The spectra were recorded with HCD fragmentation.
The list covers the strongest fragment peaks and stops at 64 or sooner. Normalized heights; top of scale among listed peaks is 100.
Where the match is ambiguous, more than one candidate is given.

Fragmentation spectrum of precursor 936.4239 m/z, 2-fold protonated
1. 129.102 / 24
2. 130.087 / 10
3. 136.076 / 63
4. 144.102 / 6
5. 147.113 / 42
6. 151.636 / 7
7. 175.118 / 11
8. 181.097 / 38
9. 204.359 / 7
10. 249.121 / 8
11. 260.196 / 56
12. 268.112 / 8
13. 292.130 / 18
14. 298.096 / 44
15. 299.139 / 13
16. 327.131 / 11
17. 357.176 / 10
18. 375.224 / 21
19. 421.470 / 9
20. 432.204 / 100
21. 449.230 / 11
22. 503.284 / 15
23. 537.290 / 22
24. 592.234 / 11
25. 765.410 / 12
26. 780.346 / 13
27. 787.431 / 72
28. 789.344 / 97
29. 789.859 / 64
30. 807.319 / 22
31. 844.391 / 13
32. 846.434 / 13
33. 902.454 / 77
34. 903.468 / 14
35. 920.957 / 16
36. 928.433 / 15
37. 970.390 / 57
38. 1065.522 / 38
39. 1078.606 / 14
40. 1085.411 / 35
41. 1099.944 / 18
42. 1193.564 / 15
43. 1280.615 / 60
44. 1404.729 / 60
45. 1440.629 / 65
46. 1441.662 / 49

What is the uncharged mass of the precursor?
In daltons, 1870.833, from (m/z − 1.00728) × 2.

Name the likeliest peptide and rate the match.
FFHC(cam)SQYN(deam)GNLQDLK - 99%

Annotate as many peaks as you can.
y1-H2O = 129.102; y1-NH3 = 130.087; imm. Y = 136.076; y1 = 147.113; y2 = 260.196; int QY = 292.130; int HC(cam) = 298.096; int LQD = 357.176; y3 = 375.224; b3 = 432.204; y4 = 503.284; b4 = 592.234; y13-H2O^2+ = 780.346; y7 = 787.431; y13^2+ = 789.344; b6 = 807.319; y8 = 902.454; b7 = 970.390; y9 = 1065.522; b8 = 1085.411; y10 = 1193.564; y11 = 1280.615; y12 = 1440.629

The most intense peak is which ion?
Identity of m/z 432.204: b3 - the first 3 residues (FFH), charge 1+.

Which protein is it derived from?
Cold shock domain-containing protein E1 (CSDE1, O75534), residues 50 to 64.

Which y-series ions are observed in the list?
y1, y2, y3, y4, y7, y8, y9, y10, y11, y12 and y13.

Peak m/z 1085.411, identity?
m/z 1085.411 corresponds to b8, i.e. the first 8 residues (FFHCSQYN), charge 1+.